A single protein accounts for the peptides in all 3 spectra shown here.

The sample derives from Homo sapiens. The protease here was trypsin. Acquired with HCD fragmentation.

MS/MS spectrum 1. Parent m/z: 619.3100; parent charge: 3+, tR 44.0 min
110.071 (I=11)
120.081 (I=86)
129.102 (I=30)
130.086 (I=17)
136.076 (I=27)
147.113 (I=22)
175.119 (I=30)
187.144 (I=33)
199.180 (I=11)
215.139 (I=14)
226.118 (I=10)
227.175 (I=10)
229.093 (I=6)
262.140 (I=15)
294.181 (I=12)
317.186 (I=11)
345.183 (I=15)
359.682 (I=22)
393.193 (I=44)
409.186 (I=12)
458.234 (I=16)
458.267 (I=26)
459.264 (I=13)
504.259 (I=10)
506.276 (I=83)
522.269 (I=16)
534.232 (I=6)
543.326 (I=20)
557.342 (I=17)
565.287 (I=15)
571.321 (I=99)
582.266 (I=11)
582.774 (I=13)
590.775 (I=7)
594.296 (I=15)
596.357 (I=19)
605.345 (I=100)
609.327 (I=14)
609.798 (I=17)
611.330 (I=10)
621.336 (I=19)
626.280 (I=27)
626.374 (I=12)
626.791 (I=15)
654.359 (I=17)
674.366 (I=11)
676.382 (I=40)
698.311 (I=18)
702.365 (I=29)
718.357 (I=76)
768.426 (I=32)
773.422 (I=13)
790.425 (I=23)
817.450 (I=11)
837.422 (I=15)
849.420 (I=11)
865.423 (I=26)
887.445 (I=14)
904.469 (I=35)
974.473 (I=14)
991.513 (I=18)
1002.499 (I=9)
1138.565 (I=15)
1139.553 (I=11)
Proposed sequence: RAETLM[Oxidation]FSNNAVISMR
Confidence: 99%
Fragment ions:
120.081 → F immonium
175.119 → y1
187.144 → int TL-CO
215.139 → int TL
229.093 → int NN
359.682 → b6^2
393.193 → y3
458.234 → b4
506.276 → y4
543.326 → a5
571.321 → b5
582.266 → b10-NH3^2
590.775 → b10^2
605.345 → y5
654.359 → b6-CH4SO
676.382 → y6
718.357 → b6
790.425 → y7
865.423 → b7
887.445 → y8-NH3
904.469 → y8
974.473 → y9-NH3
1002.499 → b9-CH4SO
1138.565 → y10

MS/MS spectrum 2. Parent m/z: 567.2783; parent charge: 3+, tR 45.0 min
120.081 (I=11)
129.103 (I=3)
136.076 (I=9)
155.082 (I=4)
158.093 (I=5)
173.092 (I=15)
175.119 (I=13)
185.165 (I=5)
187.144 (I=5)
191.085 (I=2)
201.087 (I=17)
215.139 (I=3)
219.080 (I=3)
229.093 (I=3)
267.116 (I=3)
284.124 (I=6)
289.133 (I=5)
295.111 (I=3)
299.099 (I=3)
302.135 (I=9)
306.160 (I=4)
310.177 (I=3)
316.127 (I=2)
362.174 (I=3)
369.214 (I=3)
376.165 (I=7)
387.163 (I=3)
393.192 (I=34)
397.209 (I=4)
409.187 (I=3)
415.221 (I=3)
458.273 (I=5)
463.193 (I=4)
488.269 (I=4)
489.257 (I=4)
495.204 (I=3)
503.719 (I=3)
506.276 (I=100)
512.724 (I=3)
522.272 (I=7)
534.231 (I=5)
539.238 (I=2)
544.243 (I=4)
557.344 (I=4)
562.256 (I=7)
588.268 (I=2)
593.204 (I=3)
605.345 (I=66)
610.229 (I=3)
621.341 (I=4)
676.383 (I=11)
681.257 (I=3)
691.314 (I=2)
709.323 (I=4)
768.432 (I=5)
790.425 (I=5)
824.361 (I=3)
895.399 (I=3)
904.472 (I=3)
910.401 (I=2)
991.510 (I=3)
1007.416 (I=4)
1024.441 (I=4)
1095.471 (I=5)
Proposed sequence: AETLM[Oxidation]FSNNAVISMR
Confidence: 99%
Fragment ions:
120.081 → F immonium
158.093 → y1-NH3
173.092 → a2
175.119 → y1
187.144 → int TL-CO
191.085 → int SM-CO
201.087 → b2
215.139 → int TL
219.080 → int SM
229.093 → int NN
267.116 → int M[Oxidation]F-CO
284.124 → b3-H2O
289.133 → y2-NH3
295.111 → int M[Oxidation]F
302.135 → b3
306.160 → y2
316.127 → int SNN
362.174 → int TLM[Oxidation]
376.165 → y3-NH3
387.163 → int SNNA
393.192 → y3
397.209 → b4-H2O
415.221 → b4
463.193 → int FSNN
488.269 → y4-H2O
506.276 → y4
544.243 → b5-H2O
562.256 → b5
605.345 → y5
676.383 → y6
691.314 → b6-H2O
709.323 → b6
790.425 → y7
904.472 → y8
910.401 → b8
1007.416 → b9-NH3
1024.441 → b9
1095.471 → b10

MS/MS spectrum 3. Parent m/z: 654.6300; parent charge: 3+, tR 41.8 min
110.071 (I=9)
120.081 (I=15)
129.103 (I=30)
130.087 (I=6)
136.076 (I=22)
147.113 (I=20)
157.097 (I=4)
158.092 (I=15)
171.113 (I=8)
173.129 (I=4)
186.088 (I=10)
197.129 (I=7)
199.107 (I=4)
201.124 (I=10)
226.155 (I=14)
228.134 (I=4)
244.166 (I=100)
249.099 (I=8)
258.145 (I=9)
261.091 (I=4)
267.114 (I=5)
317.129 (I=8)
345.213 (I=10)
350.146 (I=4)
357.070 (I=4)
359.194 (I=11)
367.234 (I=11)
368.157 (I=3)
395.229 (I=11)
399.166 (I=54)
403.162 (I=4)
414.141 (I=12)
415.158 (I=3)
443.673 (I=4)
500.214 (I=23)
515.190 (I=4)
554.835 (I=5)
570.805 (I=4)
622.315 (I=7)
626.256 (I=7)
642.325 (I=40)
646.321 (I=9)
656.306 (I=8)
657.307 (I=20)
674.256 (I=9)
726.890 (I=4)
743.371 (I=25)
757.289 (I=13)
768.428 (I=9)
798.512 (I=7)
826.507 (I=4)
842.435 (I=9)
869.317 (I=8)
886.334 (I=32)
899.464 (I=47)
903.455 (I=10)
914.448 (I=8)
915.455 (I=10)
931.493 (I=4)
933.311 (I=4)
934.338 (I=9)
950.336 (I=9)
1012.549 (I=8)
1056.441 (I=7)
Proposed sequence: NAMNQDM[Oxidation]EIGVTPWDPK
Confidence: 99%
Fragment ions:
129.103 → y1-H2O
130.087 → y1-NH3
147.113 → y1
157.097 → int GV
158.092 → a2
171.113 → int IG
173.129 → int VT-CO
186.088 → b2
199.107 → int TP
201.124 → int VT
226.155 → y2-H2O
244.166 → y2
258.145 → int GVT
317.129 → b3
359.194 → y3
399.166 → int PWD
414.141 → b4-NH3
500.214 → int TPWD
642.325 → y5
674.256 → b6
743.371 → y6
757.289 → b7-CH4SO
842.435 → y7
886.334 → b8-CH4SO
899.464 → y8
933.311 → b8-NH3
950.336 → b8
1012.549 → y9
1056.441 → b10-CH4SO

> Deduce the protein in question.
G protein-activated inward rectifier potassium channel 4 (KCNJ5, P48544).

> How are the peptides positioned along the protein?
NAMNQDMEIGVTPWDPK (7-23), RAETLMFSNNAVISMR (196-211), AETLMFSNNAVISMR (197-211).

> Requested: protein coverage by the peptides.
33 of its 419 residues (8%).